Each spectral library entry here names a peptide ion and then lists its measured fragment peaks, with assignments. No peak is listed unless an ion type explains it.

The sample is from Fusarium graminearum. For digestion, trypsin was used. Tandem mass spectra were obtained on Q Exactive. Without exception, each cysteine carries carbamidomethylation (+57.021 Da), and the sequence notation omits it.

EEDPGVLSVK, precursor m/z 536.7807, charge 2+
84.0452|44 E-18 immonium
84.0815|15 K-17 immonium
86.0973|19 L/I immonium
88.0400|15 D immonium
102.0556|28 a(1)
127.0870|5 internal PG-28
129.1028|26 y(1)-18
130.0870|16 y(1)-17
147.1131|42 y(1)
155.0819|20 internal PG
173.1292|11 internal LS-28
185.0924|11 internal DP-28
201.1244|4 internal LS
213.0876|40 internal DP
231.0983|39 a(2)
241.0824|66 b(2)-18
246.1823|14 y(2)
254.1503|27 internal PGV
259.0924|9 b(2)
270.1095|9 internal DPG
333.2141|44 y(3)
350.2244|100 y(7)^2+
356.1095|19 b(3)-18
367.2349|9 internal PGVL
369.1781|6 internal DPGV
407.7381|5 y(8)^2+
428.2889|6 y(4)-18
446.2989|55 y(4)
453.1626|13 b(4)-18
454.2684|13 internal PGVLS
510.1851|17 b(5)-18
545.3652|14 y(5)
602.3887|48 y(6)
609.2493|4 b(6)-18
699.4416|96 y(7)
814.4683|21 y(8)
Posterior probability: 99%

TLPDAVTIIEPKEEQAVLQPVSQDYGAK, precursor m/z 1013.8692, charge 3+
213.0877|10 internal PD
215.1401|7 b(2)
226.1552|4 internal PK
242.1507|5 internal LQ
275.1714|5 y(3)
284.1247|28 internal PDA
355.1986|12 internal EPK
383.1932|18 internal PDAV
438.2356|15 y(4)
480.2463|6 b(5)-18
482.7408|7 y(9)^2+
484.2405|13 internal EPKE
527.2483|4 internal PVSQD
537.7662|4 y(10)-18^2+
553.2625|6 y(5)
569.3301|5 a(6)
579.3146|17 b(6)-18
597.3264|15 b(6)
612.3004|3 internal PKEEQ
680.3627|5 b(7)-18
681.3254|4 y(6)
683.3388|14 internal PKEEQA
768.3535|22 y(7)
793.4465|6 b(8)-18
867.4285|5 y(8)
946.4628|4 y(9)-18
964.4760|100 y(9)
994.0141|11 y(18)^2+
1049.5277|4 y(19)-18^2+
1074.5178|3 y(10)-18
1075.5099|21 y(10)-17
1092.5364|10 y(10)
1115.0714|3 y(20)^2+
1205.6178|21 y(11)
1222.1467|9 y(22)^2+
1304.6917|5 y(12)
1413.2543|6 y(26)^2+
1987.0405|5 y(18)
Posterior probability: 99%